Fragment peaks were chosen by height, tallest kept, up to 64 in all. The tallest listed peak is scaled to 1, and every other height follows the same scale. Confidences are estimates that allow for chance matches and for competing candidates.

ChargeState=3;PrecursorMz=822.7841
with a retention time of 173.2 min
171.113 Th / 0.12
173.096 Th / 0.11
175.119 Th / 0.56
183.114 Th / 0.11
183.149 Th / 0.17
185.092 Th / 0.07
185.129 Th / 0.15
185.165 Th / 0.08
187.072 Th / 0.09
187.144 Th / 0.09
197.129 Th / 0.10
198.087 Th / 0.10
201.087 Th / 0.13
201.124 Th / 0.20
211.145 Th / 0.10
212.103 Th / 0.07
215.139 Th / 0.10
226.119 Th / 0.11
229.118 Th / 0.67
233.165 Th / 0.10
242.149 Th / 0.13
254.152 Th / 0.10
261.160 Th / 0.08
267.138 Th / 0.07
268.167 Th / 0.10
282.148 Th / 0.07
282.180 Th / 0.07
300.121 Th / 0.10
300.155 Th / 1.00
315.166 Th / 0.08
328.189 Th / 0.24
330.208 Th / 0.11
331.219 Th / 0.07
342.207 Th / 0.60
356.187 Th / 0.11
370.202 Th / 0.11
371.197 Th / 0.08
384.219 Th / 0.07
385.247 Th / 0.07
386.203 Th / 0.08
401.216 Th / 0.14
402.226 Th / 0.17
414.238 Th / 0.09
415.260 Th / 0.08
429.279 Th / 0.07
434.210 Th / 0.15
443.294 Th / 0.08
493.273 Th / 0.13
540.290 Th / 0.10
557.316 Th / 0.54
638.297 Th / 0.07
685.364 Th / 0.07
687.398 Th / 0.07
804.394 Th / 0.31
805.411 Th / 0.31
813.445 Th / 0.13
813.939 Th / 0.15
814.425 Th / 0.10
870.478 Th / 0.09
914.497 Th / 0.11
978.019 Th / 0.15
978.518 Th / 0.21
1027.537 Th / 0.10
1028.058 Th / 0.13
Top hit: IDALVGSAVAEVAAILAETDPERR
Certainty: fairly confident
Modified residues: none; Molecular formula: C106H180N30O37; Precursor error: +7.3 ppm; Explained intensity: 39%; Backbone bonds with an ion: 8 of 23; Precursor neutral mass: 2465.330 Da; Residues the ladder does not order: I1-D2, G6-A8, V9-D20, P21-E22
Ions assigned: 175.119 y1; 201.124 a2; 229.118 b2; 242.149 internal AVA; 282.148 b3-H2O; 300.155 b3; 315.166 internal VGSA; 331.219 y2; 540.290 y4-NH3; 557.316 y4; 870.478 y16^2; 978.019 y19^2; 978.518 y19^2 iso1; 1027.537 y20^2

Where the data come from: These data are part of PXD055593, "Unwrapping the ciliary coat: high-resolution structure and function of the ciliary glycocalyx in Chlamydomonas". Source species: Chlamydomonas reinhardtii. Experimental condition: strain: M32; genotype: wild type; material: isolated cilia. Proteins were subjected to digestion with trypsin. Instrument used: Q Exactive HF. Fragmentation used: HCD.